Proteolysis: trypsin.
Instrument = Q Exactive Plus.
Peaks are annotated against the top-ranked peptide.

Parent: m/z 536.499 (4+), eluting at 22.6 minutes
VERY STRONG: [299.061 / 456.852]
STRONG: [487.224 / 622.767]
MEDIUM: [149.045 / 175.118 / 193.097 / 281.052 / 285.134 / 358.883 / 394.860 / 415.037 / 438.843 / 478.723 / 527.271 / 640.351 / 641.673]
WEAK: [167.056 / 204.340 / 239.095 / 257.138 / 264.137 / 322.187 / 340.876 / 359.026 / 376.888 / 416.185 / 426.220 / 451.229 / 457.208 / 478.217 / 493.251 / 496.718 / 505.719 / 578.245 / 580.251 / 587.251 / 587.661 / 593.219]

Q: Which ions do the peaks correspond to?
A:
ion	m/z
y1	175.118
a2	257.138
y4^2	264.137
b2	285.134
y3	426.220
b8-H2O^2	496.718
b8^2	505.719
y4	527.271
b9-H2O^2	578.245
b9^2	587.251
b10^2	622.767
y5	640.351

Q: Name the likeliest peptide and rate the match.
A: {"HFEETQHTYAMQLTNHR": 0.99}

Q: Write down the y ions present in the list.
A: y1, y3, y4 and y5.